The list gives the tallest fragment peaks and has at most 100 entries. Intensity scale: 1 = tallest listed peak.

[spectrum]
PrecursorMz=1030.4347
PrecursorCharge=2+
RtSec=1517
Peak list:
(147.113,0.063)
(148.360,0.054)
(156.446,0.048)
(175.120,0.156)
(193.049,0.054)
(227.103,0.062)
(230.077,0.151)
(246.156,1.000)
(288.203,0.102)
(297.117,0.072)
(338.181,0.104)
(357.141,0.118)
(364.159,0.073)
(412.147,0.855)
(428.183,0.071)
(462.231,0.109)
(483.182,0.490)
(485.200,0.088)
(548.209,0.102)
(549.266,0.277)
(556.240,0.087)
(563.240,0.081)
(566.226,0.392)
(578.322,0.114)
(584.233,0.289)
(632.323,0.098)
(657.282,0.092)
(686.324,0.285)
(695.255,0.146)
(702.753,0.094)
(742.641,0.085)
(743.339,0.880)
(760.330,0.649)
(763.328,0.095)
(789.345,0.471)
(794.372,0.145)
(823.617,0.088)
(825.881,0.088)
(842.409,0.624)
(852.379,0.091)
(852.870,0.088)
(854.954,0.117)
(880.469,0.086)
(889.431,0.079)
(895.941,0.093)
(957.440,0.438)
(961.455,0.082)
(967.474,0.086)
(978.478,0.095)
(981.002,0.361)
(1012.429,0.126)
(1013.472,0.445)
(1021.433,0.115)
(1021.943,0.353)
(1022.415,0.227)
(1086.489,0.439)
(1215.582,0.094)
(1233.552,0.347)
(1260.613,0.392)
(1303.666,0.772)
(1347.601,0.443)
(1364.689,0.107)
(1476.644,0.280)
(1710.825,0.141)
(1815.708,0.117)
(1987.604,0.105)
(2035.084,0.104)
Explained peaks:
175.120 y1+
246.156 y2+
462.231 y4+
549.266 y5+
686.324 y6+
743.339 y7+
842.409 y8+
957.440 y9+
1086.489 y10+
1233.552 y11+
1347.601 y12+
1476.644 y13+
789.345 y14++
297.117 b4+
412.147 b5+
483.182 b6+
584.233 b7+
566.226 b7-H2O+
695.255 b8-H2O+
556.240 a7+
1021.433 parent-H2O++
230.077 int(GGD)
Putative IDs:
1. [Gln->pyro-Glu]-QAGGDATENFEDVGHSTDAR (prob. 0.99)
Formula: C83H122N26O36
Calculated monoisotopic mass: 2058.8515 Da
Intensity explained: 55%
Protein match: Cytochrome b5 (CYB5A, P00167)
Protein positions: 54-73
Organism: Homo sapiens
Order not fixed by the main ion series: Q1-G4, T17-D18

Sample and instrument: Sample: Homo sapiens. Recorded for this sample: run type: fraction series; strain: Hep3B; material: cells; health: hepatocellular carcinoma; method: Q Exactive, data-dependent LC-MS/MS; fraction: fraction 15. The peptide ions were fragmented by HCD.